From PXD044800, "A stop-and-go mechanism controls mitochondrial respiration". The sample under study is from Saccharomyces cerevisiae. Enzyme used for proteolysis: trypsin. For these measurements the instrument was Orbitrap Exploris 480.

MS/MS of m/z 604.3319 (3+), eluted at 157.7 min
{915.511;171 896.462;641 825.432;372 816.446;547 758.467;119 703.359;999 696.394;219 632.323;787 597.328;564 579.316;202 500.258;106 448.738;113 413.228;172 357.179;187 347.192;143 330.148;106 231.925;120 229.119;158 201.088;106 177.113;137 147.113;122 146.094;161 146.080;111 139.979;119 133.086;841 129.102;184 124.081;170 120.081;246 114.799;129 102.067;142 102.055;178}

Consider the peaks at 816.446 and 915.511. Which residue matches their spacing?
Here the gap is 99.065, a match for valine (V) with its residue mass of 99.068.

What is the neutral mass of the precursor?
1809.974 Da, calculated as (m/z − 1.00728) × 3.

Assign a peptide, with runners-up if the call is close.
PSVLAEVEAVLAGVEAEK - 99%

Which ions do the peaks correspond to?
y7 at 703.359 | y6 at 632.323 | b9 at 896.462 | b6 at 597.328 | y8 at 816.446 | b8 at 825.432 | b7 at 696.394 | b6-H2O at 579.316 | int(AGVE) at 357.179 | y1-H2O at 129.102 | imm. E at 102.055 | y9 at 915.511 | int(EV) at 229.119 | y3 at 347.192 | y1 at 147.113 | int(AE) at 201.088

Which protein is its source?
High-affinity hexose transporter HXT6 (HXT6, P39003), residues 287 to 304 (not unique: other genes encoding it, 1).

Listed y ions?
y1, y3, y6, y7, y8 and y9.

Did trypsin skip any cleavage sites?
None present.

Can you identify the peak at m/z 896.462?
m/z 896.462 represents b9, namely the first 9 residues (PSVLAEVEA), charge 1+.